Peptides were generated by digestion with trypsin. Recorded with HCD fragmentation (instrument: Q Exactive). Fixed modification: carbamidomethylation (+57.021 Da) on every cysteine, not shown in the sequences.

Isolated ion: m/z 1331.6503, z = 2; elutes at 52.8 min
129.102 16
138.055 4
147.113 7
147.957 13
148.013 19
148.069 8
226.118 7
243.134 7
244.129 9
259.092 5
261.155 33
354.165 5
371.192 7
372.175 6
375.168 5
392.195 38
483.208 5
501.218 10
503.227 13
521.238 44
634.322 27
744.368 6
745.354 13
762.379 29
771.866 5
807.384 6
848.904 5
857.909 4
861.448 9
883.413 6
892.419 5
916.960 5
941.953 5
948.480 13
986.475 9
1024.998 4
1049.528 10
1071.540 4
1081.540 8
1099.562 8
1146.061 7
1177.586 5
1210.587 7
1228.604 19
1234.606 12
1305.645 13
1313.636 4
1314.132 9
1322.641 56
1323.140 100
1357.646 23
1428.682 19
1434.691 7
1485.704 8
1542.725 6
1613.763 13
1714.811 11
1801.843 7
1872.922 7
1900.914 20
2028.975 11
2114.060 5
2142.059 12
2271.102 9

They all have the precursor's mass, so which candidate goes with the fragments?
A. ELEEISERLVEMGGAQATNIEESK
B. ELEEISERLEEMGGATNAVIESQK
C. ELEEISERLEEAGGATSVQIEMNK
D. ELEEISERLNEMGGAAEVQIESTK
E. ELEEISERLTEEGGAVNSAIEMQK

Choice C (ELEEISERLEEAGGATSVQIEMNK). Tally of matched b and y ions: 11 for A, 15 for B, 39 for C, 11 for D and 11 for E.

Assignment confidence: very high
Assignments:
- y1-H2O+, 129.102
- y1+, 147.113
- b2+, 243.134
- y2-NH3+, 244.129
- internal-EE, 259.092
- y2+, 261.155
- b3-H2O+, 354.165
- internal-QIE, 371.192
- b3+, 372.175
- y3-NH3+, 375.168
- y3+, 392.195
- b4-H2O+, 483.208
- b4+, 501.218
- y4-H2O+, 503.227
- y4+, 521.238
- y5+, 634.322
- y6-H2O+, 744.368
- y6-NH3+, 745.354
- y6+, 762.379
- b14++, 771.866
- b15++, 807.384
- b16-H2O++, 848.904
- b16++, 857.909
- y7+, 861.448
- b17-H2O++, 892.419
- y17++, 916.960
- b18-H2O++, 941.953
- y8+, 948.480
- b8+, 986.475
- y19++, 1024.998
- y9+, 1049.528
- b20++, 1071.540
- y20++, 1081.540
- b9+, 1099.562
- y21++, 1146.061
- y11+, 1177.586
- y22++, 1210.587
- b10+, 1228.604
- y12+, 1234.606
- y13+, 1305.645
- precursor-H2O++, 1322.641
- precursor-NH3++, 1323.140
- b11+, 1357.646
- b12+, 1428.682
- y14+, 1434.691
- b13+, 1485.704
- b14+, 1542.725
- b15+, 1613.763
- b16+, 1714.811
- b17+, 1801.843
- a18+, 1872.922
- b18+, 1900.914
- b19+, 2028.975
- a20+, 2114.060
- b20+, 2142.059
- b21+, 2271.102